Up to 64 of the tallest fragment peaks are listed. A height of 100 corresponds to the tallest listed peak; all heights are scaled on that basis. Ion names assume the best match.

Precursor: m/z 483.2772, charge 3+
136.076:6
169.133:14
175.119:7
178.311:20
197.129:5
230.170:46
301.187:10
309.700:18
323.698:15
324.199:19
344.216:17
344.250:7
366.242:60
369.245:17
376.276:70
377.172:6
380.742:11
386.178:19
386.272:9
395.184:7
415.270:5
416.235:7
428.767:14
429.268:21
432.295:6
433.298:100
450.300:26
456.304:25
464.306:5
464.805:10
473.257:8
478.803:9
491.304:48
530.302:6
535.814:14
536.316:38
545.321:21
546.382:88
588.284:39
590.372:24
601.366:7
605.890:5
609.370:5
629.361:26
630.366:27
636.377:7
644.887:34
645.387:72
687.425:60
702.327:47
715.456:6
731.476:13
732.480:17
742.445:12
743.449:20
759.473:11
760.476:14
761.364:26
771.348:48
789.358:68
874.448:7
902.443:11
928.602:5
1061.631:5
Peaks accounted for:
- y2, 433.298
- y3, 546.382
- y1, 376.276
- b6, 789.358
- b6-H2O, 771.348
- b5, 702.327
- intact tag, 230.170
- b4, 588.284
- a6, 761.364
- b7, 902.443
- b3, 473.257
- b2, 416.235
- a7, 874.448
Sequence: [+229.1629]-GEGDNSILGK[+229.1629]
Assignment confidence: confident, 99%
Modifications: a TMT 6/10/11-plex tag on the N-terminus and a TMT 6/10/11-plex tag on K10 | Chemical formula: C56[13C]8H108N14[15N]2O21 | Error: +0.9 ppm | Share of listed intensity explained: 39% | Bond coverage: 8 of 9 | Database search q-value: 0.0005 | Residues whose order the peaks leave open: G1-E2

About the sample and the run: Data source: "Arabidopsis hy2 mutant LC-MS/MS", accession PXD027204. The biological material was derived from Arabidopsis thaliana. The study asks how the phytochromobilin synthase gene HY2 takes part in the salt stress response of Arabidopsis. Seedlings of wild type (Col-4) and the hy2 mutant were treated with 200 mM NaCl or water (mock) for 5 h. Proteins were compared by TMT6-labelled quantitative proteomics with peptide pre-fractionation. Sample conditions: strain: Col-4; material: seedlings; genotype: wild type; medium: half-strength Murashige and Skoog, 1% sucrose, agar; fraction: 5. Digestion of the proteins employed trypsin. MS instrument: Orbitrap Fusion Lumos | fragmentation: HCD.